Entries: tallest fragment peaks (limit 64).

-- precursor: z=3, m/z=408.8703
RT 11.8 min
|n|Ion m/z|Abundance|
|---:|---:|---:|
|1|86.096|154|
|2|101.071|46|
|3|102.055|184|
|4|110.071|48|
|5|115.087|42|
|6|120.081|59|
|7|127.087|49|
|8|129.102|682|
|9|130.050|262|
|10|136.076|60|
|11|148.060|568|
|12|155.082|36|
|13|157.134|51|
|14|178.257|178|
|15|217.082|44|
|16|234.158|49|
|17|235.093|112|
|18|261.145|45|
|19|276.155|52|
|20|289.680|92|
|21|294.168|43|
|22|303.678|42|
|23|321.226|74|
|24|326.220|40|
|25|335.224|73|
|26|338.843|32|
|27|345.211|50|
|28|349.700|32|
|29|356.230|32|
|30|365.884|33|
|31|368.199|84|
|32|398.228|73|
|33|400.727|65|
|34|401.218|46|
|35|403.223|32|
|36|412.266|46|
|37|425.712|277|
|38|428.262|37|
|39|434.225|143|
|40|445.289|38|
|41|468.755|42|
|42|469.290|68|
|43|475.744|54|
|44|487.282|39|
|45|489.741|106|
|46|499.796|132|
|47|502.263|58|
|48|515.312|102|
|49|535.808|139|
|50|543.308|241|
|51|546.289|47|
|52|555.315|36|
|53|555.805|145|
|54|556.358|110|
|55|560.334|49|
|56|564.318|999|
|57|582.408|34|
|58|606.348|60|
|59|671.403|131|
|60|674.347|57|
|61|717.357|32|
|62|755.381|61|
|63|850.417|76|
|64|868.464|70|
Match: LRAQHEDQVE [very high, 99%]
PTMs: none; Chemical formula: C50H81N17O19; Monoisotopic mass: 1223.5895 Da; Mass error: -0.3 ppm; Cleavages seen: 6 of 9; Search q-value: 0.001; Protein match: Prelamin-A/C (LMNA, P02545); Residues: 248-257; Measured neutral mass: 1223.589 Da; Order not fixed by the main ion series: L1-Q4
What each peak is: 148.06 -> y1, 425.71 -> b7^2, 130.05 -> y1-18, 102.06 -> imm(E), 86.10 -> imm(L/I), 489.74 -> b8^2, 368.20 -> b6^2, 850.42 -> b7, 469.29 -> b4, 606.35 -> b5, 127.09 -> b2-17^2, 110.07 -> imm(H), 101.07 -> imm(Q), 303.68 -> b5^2

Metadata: The sample under study is from Homo sapiens. Sample conditions: material: cell lysate affinity pull-down; extract: anti-HA pull-down. The peptides come from proteins digested with Glu-C. Instrument used: Orbitrap Fusion Lumos. Fragmentation used: HCD.